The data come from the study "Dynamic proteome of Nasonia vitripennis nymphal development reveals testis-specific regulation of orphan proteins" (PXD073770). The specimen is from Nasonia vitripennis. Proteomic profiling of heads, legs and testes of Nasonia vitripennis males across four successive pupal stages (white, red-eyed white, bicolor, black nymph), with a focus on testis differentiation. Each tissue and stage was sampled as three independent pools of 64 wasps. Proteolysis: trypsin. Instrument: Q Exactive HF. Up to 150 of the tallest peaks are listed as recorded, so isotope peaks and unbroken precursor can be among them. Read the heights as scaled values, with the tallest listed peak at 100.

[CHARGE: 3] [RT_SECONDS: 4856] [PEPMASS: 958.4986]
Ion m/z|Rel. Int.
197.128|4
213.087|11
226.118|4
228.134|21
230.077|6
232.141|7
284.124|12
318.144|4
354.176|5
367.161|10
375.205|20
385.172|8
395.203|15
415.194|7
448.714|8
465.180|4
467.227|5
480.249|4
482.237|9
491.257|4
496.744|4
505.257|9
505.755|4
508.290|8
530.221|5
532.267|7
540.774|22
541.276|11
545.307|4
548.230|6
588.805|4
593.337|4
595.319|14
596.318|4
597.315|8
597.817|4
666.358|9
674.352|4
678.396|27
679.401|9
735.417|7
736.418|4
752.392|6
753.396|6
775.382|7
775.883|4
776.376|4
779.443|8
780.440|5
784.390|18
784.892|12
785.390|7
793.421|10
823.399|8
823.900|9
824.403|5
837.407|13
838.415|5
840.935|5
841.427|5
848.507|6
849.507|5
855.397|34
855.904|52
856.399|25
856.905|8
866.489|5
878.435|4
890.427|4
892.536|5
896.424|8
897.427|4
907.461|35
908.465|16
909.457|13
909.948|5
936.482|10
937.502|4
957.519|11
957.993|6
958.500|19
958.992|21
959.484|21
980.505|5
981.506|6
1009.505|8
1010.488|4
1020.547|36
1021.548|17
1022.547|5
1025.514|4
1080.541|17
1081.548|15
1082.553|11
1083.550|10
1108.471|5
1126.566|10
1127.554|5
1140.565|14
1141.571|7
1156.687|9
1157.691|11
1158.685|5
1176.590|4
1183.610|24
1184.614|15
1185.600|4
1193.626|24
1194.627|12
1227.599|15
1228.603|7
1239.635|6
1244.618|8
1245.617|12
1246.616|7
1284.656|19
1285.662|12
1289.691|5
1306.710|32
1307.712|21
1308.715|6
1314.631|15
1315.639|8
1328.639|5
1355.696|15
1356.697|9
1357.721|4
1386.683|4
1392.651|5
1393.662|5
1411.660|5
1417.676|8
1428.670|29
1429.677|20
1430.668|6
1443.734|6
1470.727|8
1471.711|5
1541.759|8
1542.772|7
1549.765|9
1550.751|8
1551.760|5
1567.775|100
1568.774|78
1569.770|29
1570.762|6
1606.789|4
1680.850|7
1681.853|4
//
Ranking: {"NDGKPQQQIALLPDATYINDGLIYGR": 0.99}
Calculated monoisotopic mass: 2872.4719 Da
Measured neutral mass: 2872.474 Da
Stretches of unproven order: N1-D2, G3-K4, P5-Q8, G21-L22, G25-R26
Explained peaks: y2 +GR = 232.141, y3 +Y = 395.203, y4 +I = 508.290, y6 +GL = 678.396, y7 +D = 793.421, y8 +N = 907.461, y9 +I = 1020.547, y10 +Y = 1183.610, y11 +T = 1284.656, y12 +A = 1355.696, y13 +D = 1470.727, y14 +P = 1567.775, y14^2+ = 784.390, y15 +L = 1680.850, y15^2+ = 840.935, b2 +ND = 230.077, b4 +GK = 415.194, b8 = 896.424, b8^2+ = 448.714, b9 +I = 1009.505, b9^2+ = 505.257, b10 +A = 1080.541, b10^2+ = 540.774, b11 +L = 1193.626, b11^2+ = 597.315, b12 +L = 1306.710, y4-NH3 = 491.257, y14-H2O = 1549.765, y14-H2O^2+ = 775.382, b9-NH3^2+ = 496.744, b10-NH3^2+ = 532.267, b11-NH3 = 1176.590, b11-NH3^2+ = 588.805, b12-NH3 = 1289.691, a9 = 981.506, parent^3+ = 958.500, PD internal = 213.087, PQ internal = 226.118, IN internal = 228.134, PDA internal = 284.124, PQQ internal = 354.176, PDAT internal = 385.172, PQQQ internal = 482.237, PQQQI internal = 595.319, PQQQIA internal = 666.358, b9^2+ iso1 = 505.755, b10^2+ iso1 = 541.276, PQQQI internal iso1 = 596.318, b11^2+ iso1 = 597.817, y6 iso1 = 679.401, y14-H2O^2+ iso1 = 775.883, y14^2+ iso1 = 784.892, y14^2+ iso2 = 785.390, b8 iso1 = 897.427, y8 iso1 = 908.465, y9 iso1 = 1021.548, y9 iso2 = 1022.547, y10 iso1 = 1184.614, b11 iso1 = 1194.627, y11 iso1 = 1285.662, b12 iso1 = 1307.712, b12 iso2 = 1308.715, y12 iso1 = 1356.697, y14 iso1 = 1568.774, y14 iso2 = 1569.770, y14 iso3 = 1570.762, y15 iso1 = 1681.853
Likely interfering peptide: GFPGYM(ox)YTDLATIYER [z=2] - y3 = 467.227, y6 = 752.392, y8 = 980.505, y9 = 1081.548, y10 = 1244.618